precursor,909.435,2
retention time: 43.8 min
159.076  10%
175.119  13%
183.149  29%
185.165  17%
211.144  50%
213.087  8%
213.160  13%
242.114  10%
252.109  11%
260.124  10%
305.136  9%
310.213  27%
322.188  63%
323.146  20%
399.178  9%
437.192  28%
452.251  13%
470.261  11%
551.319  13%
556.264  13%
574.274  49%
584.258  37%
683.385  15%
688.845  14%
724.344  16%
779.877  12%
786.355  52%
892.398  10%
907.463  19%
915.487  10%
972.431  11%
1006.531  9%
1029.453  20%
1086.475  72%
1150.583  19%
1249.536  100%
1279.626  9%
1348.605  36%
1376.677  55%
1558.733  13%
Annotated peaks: {"175.119": "y1 +R", "322.188": "y2 +F", "574.274": "y4 +HD", "786.355": "y6 +PD", "972.431": "y7 +W", "1029.453": "y8 +G", "1086.475": "y9 +G", "1249.536": "y10 +Y", "1348.605": "y11 +V", "1558.733": "y13 +PL", "779.877": "y13^2", "159.076": "b2 +TG", "260.124": "b3 +T", "470.261": "b5 +PL", "556.264": "y4-H2O", "242.114": "b3-H2O", "452.251": "b5-H2O", "551.319": "b6-H2O", "183.149": "int(PL-CO)", "185.165": "int(LV-CO)", "211.144": "int(PL)", "213.087": "int(PD)", "213.160": "int(LV)", "310.213": "int(PLV)"}
Peptide: TGTPLVYGGWPDHDFR [0.99]
Molecular formula: C84H116N22O24 | Monoisotopic mass: 1816.8533 Da | Explained intensity: 70% | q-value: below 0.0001 | Precursor neutral mass: 1816.855 Da

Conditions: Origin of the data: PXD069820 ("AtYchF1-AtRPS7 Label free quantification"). Organism of origin: Arabidopsis thaliana. Sample details: material: whole seedlings; time: 11 days old. Protease for the digest: trypsin. Spectra from Orbitrap Fusion Lumos, fragmentation method HCD.